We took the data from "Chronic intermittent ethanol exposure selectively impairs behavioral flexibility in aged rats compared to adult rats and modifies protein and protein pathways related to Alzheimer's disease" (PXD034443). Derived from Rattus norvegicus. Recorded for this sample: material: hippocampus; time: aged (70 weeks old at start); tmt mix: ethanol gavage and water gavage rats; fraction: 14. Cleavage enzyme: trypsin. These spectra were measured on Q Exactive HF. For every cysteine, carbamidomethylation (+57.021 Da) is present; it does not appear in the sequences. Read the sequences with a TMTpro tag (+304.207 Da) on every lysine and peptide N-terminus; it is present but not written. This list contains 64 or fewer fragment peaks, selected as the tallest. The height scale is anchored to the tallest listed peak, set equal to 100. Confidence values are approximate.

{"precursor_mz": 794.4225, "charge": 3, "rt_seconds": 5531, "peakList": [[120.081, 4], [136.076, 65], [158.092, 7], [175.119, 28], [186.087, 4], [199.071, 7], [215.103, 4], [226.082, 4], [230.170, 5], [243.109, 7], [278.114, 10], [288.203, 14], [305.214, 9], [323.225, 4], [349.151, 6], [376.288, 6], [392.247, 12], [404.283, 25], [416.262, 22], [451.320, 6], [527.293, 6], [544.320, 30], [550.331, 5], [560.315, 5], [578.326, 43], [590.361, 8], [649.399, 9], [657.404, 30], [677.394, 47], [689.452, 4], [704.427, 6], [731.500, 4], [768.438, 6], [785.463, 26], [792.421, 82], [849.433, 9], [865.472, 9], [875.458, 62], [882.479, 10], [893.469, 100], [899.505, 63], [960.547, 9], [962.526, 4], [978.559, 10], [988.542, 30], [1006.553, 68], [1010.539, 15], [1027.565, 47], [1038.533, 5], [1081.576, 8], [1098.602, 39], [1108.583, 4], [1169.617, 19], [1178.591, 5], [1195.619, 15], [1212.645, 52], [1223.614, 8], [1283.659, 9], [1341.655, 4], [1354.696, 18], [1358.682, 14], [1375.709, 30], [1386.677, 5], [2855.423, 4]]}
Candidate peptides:
- SWVDTLYNAQNQLQQLR (99%)
PTMs: only the fixed ones; Elemental formula: C99[13C]7H166N28[15N]2O32; Monoisotopic mass: 2380.2460 Da; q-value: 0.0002; Measured neutral mass: 2380.246 Da; Residues the ladder does not order: none
What each peak is:
175.12 y1
288.20 y2
416.26 y3
544.32 y4
657.40 y5
785.46 y6
899.51 y7
1027.57 y8
1098.60 y9
1212.65 y10
1375.71 y11
392.25 b1
578.33 b2
677.39 b3
792.42 b4
893.47 b5
1006.55 b6
1169.62 b7
1283.66 b8
1354.70 b9
158.09 y1-NH3
527.29 y4-NH3
768.44 y6-NH3
882.48 y7-NH3
1010.54 y8-NH3
1081.58 y9-NH3
1195.62 y10-NH3
1358.68 y11-NH3
560.32 b2-H2O
875.46 b5-H2O
988.54 b6-H2O
550.33 a2
649.40 a3
865.47 a5
978.56 a6
186.09 int NA
215.10 int VD
243.11 int QN
278.11 int YN
349.15 int YNA
136.08 immonium Y
305.21 tag ion